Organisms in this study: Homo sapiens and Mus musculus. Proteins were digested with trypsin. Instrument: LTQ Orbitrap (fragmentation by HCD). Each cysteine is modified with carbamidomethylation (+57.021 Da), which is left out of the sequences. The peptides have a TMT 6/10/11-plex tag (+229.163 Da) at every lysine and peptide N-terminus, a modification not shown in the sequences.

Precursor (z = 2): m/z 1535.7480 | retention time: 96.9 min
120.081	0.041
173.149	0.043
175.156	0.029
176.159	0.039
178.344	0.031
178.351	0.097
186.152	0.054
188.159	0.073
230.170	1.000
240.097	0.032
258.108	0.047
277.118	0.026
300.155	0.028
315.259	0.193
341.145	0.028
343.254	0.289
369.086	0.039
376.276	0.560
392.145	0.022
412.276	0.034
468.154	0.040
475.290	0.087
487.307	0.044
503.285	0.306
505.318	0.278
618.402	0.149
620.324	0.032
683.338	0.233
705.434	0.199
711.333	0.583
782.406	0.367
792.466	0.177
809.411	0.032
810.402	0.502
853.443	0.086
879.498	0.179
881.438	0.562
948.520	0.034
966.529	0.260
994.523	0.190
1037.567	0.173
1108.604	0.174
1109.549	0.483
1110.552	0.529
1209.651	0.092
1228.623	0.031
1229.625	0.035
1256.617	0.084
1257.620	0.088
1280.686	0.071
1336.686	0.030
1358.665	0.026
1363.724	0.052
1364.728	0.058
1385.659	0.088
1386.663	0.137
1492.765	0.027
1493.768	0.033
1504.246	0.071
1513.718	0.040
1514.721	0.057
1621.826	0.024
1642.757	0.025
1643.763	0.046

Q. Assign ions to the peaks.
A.
  376.276 y1+ +K
  505.318 y2+ +E
  618.402 y3+ +L
  705.434 y4+ +S
  792.466 y5+ +S
  879.498 y6+ +S
  966.529 y7+ +S
  1037.567 y8+ +A
  1108.604 y9+ +A
  343.254 b1+ +L
  503.285 b2+ +C
  487.307 y2-H2O+
  948.520 y7-H2O+
  315.259 a1+
  475.290 a2+
  300.155 ALD internal
  392.145 DFE internal
  120.081 imm(F)
  230.170 tag ion

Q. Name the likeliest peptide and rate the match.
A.
* LCYVALDFEQEM[Oxidation]AM[Oxidation]AASSSSLEK (near certain, 99%)

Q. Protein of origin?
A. POTE ankyrin domain family member I (POTEI, P0CG38, Homo sapiens), residues 916 to 938.

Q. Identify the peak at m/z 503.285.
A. Ion b2+ is the peak at m/z 503.285: the first 2 residues (LC), charge 1+.

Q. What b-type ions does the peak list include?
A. b1 and b2.

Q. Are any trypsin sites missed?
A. No missed sites.